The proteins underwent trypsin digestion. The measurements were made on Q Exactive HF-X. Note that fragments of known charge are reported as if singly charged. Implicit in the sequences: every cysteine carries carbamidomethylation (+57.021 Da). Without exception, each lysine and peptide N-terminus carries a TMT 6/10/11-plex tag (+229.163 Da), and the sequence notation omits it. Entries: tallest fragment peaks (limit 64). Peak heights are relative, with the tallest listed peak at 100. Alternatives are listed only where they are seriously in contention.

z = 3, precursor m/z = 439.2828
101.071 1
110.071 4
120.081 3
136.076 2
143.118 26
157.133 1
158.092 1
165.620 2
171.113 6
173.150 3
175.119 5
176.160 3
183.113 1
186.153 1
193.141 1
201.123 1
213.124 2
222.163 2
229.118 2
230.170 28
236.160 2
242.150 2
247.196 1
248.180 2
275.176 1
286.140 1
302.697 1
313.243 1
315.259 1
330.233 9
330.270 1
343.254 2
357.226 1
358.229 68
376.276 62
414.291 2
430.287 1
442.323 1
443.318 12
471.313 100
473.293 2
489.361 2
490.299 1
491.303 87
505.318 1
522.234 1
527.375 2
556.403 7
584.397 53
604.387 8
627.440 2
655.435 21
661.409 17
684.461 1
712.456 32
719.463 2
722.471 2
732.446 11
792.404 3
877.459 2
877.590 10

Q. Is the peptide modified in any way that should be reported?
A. None to report.

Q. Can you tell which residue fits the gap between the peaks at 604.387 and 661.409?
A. Taking the difference yields 57.022, in agreement with glycine (G), residue mass 57.021.

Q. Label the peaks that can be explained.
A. [(376.28, "y1+ +K"), (491.30, "y2+ +D"), (604.39, "y3+ +L"), (302.70, "y3++"), (661.41, "y4+ +G"), (732.45, "y5+ +A"), (358.23, "b1+ +Q"), (471.31, "b2+ +L"), (584.40, "b3+ +L"), (655.44, "b4+ +A"), (712.46, "b5+ +G"), (473.29, "y2-H2O+"), (330.23, "a1+"), (443.32, "a2+"), (556.40, "a3+"), (627.44, "a4+"), (684.46, "a5+"), (143.12, "int(GL-CO)"), (171.11, "int(GL)"), (201.12, "int(LD-CO)"), (229.12, "int(LD)"), (242.15, "int(LAG)"), (286.14, "int(GLD)"), (101.07, "imm(Q)"), (230.17, "tag ion")]

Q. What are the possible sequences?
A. QLLAGLDK
Reliability: 0.99
Could also be: nothing close

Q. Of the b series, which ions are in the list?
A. b1, b2, b3, b4 and b5.

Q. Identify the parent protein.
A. Periplakin (PPL, O60437), residues 506 to 513.